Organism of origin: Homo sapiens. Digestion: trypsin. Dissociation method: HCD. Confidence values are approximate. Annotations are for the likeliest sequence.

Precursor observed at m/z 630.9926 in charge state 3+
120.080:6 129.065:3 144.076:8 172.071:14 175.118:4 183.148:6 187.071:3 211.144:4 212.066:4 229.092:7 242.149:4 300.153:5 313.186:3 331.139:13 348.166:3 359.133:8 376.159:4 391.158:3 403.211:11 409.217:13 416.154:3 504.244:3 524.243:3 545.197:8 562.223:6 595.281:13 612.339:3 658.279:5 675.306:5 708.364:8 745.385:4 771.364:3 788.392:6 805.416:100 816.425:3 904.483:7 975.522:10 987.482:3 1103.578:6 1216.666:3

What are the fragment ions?
y1	175.118
y3	409.217
y4	524.243
y5	595.281
y6	708.364
y7	805.416
y7^2+	403.211
y8	904.483
y9	975.522
y10	1103.578
y11	1216.666
b1	172.071
b2	229.092
b3	376.159
b5	562.223
b6	675.306
b7	788.392
b9	987.482
b2-NH3	212.066
b3-NH3	359.133
b4-NH3	416.154
b5-NH3	545.197
b6-NH3	658.279
b7-NH3	771.364
a1	144.076
a3	348.166
int(PL-CO)	183.148
int(GE)	187.071
int(PL)	211.144
int(LQ)	242.149
int(GEL)	300.153
int(LQA)	313.186
int(GFGE)	391.158
immonium F	120.080

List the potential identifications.
(carb)-QGFGELLQAVPLADSFR, 99%